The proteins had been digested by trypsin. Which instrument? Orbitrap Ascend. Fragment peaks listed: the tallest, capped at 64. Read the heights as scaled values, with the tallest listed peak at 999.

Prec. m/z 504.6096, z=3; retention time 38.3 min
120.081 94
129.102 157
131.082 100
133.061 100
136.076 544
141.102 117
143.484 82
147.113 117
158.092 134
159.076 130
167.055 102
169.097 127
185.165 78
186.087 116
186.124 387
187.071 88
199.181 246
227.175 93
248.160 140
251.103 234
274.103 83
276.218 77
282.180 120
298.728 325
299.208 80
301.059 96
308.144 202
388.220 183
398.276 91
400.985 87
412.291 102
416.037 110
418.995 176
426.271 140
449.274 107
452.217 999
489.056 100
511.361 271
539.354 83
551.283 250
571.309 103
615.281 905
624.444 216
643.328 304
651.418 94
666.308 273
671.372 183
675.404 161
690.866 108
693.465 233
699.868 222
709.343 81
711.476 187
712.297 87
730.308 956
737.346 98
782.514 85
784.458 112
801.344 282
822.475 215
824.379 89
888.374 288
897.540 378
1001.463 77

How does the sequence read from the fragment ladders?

For precursor m/z 504.6096 and charge 3+: neutral mass 1510.807 Da.

For the y series, read from the C-terminus and start from water plus a proton (19.018):
y1 147.113: +128.095 = K
y2 248.160: +101.047 = T
y4 452.217: +204.057 = a gap that fits G + M(+15.99) (order open)
y5 615.281: +163.064 = Y
y6 730.308: +115.027 = D
y7 801.344: +71.036 = A
y8 888.374: +87.030 = S
y9 1001.463: +113.089 = L/I
How far from the last y ion to MH+? 510.35 = an unassigned stretch

From the N-terminus, the b series, with one proton (1.007) as its origin:
b2 227.175: +226.168 = possibly L/I + L/I
b3 412.291: +185.116 = K(+57.02)
b4 511.361: +99.070 = V
b5 624.444: +113.083 = L/I
b6 711.476: +87.032 = S
b7 782.514: +71.038 = A
b8 897.540: +115.026 = D

The steps fix [226.168]K[Carbamidomethyl]VLSADY[204.057]TK, where a mass stands for residues that they leave open. Read L as L or I.

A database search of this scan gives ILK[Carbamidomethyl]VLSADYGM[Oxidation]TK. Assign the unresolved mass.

IL accounts for the 226.168 gap (calc. 226.168).
GM[Oxidation] accounts for the 204.057 gap (calc. 204.057).
The whole peptide comes to 1510.807 Da, against 1510.807 measured.

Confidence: 90%
Peak assignments: 129.102 y1-H2O; 131.082 SA-CO internal; 136.076 imm Y; 147.113 y1; 159.076 SA internal; 187.071 AD internal; 199.181 a2; 227.175 b2; 248.160 y2; 274.103 SAD internal; 299.208 LK[Carbamidomethyl] internal; 308.144 y5++; 388.220 y4-CH4SO; 398.276 LK[Carbamidomethyl]V internal; 412.291 b3; 449.274 b8++; 452.217 y4; 511.361 b4; 551.283 y5-CH4SO; 615.281 y5; 624.444 b5; 643.328 y11++; 666.308 y6-CH4SO; 690.866 y12-H2O++; 693.465 b6-H2O; 699.868 y12++; 711.476 b6; 712.297 y6-H2O; 730.308 y6; 737.346 y7-CH4SO; 782.514 b7; 801.344 y7; 824.379 y8-CH4SO; 888.374 y8; 897.540 b8; 1001.463 y9